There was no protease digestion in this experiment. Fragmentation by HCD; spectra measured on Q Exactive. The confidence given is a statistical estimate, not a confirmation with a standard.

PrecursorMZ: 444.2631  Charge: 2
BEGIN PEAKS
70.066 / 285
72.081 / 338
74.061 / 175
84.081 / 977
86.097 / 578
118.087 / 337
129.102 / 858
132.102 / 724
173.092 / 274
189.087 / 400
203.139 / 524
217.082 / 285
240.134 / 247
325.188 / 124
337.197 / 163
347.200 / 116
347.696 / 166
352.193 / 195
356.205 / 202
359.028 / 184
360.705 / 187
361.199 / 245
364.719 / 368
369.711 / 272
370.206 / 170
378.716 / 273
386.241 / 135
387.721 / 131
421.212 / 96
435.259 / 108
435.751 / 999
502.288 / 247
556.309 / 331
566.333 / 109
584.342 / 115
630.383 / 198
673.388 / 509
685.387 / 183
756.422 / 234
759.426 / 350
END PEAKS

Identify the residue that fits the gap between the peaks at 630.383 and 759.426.
Gap: 129.043 | Match: glutamate (E) | Residue mass: 129.043

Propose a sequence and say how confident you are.
KEKPTTAL, secure

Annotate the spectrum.
435.751 p-NH3^2; 84.081 immonium K-NH3; 132.102 y1; 86.097 immonium L/I; 203.139 y2; 759.426 y7; 70.066 immonium P; 173.092 internal-TA; 378.716 b7^2; 369.711 b7-H2O^2; 240.134 b2-H2O; 502.288 y5; 756.422 b7; 630.383 y6; 685.387 b6; 74.061 immonium T; 370.206 b7-NH3^2; 386.241 b3; 584.342 b5; 566.333 b5-H2O; 435.259 p-H2O^2

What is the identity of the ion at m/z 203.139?
m/z 203.139 corresponds to y2, i.e. the last 2 residues (AL), charge 1+.

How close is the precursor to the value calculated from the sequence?
-0.8 ppm, based on a calculated m/z of 444.2635.

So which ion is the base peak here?
Ion: p-NH3^2. m/z: 435.751. Corresponds to the whole peptide after loss of ammonia.